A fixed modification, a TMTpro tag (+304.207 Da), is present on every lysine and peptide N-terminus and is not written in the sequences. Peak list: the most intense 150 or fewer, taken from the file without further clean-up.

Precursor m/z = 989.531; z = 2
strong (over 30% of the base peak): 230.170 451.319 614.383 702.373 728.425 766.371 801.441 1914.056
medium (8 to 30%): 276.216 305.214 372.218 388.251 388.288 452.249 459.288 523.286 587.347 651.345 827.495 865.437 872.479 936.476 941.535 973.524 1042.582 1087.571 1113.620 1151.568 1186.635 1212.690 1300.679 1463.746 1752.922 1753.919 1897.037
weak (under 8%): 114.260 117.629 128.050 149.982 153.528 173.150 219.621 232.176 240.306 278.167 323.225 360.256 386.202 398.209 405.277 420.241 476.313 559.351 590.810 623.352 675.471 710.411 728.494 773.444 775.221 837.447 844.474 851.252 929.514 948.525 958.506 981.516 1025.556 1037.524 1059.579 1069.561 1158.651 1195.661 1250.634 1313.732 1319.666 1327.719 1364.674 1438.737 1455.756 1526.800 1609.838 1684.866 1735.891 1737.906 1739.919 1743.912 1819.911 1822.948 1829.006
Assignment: M(ox)AQDVATNVNYK, probability 99%
Theoretical neutral mass: 1977.0487 Da | Matched intensity: 63% | Cleavages seen: 11 of 11 | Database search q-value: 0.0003 | Protein: Nebulin (Neb, A0A571BF58) | Residues: 1390-1401 | Protein's organism: Mus musculus | Measured neutral mass: 1977.047 Da
Peak labels: 451.319 is y1 +K; 614.383 is y2 +Y; 728.425 is y3 +N; 827.495 is y4 +V; 941.535 is y5 +N; 1042.582 is y6 +T; 1113.620 is y7 +A; 1212.690 is y8 +V; 1327.719 is y9 +D; 1526.800 is y11 +AQ; 452.249 is b1 +M(ox); 523.286 is b2 +A; 651.345 is b3 +Q; 766.371 is b4 +D; 865.437 is b5 +V; 936.476 is b6 +A; 1037.524 is b7 +T; 1151.568 is b8 +N; 1250.634 is b9 +V; 1364.674 is b10 +N; 710.411 is y3-18; 1025.556 is y6-17; 1195.661 is y8-17; 1438.737 is y10-17; 459.288 is b2-64; 587.347 is b3-64; 702.373 is b4-64; 801.441 is b5-64; 872.479 is b6-64; 973.524 is b7-64; 1087.571 is b8-64; 1186.635 is b9-64; 1300.679 is b10-64; 1463.746 is b11-64; 623.352 is a3; 837.447 is a5; 386.202 is int(VATN); 305.214 is intact tag

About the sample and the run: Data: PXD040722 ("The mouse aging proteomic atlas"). The sample under study is from Mus musculus. The sample: strain: C57BL/6J; genotype: wild type; mixed in run: ages 6, 15, 24 and 30 months. Enzymatic digestion was performed using trypsin. Acquisition was done on Orbitrap Fusion Lumos.